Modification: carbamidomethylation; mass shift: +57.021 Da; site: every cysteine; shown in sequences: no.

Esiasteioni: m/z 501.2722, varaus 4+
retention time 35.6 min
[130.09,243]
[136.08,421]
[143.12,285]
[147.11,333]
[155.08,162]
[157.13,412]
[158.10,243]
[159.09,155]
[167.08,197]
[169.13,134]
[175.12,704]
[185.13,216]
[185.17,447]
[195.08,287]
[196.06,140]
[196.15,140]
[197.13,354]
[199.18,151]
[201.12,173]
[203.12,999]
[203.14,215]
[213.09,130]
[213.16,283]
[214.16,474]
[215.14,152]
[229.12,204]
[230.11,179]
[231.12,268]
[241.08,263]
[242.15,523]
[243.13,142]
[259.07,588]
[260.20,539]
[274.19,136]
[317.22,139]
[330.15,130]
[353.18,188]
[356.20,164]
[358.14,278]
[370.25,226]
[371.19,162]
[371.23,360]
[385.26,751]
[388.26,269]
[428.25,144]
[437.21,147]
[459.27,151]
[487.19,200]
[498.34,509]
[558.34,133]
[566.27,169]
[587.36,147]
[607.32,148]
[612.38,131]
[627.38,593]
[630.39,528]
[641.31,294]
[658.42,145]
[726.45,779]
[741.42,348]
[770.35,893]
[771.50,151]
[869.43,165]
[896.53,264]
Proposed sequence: unassigned

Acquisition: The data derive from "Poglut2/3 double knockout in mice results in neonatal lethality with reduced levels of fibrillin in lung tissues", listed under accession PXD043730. The sample analysed here came from Mus musculus. The proteins underwent trypsin digestion. The mass spectrometer used was Q Exactive, with HCD as the fragmentation method.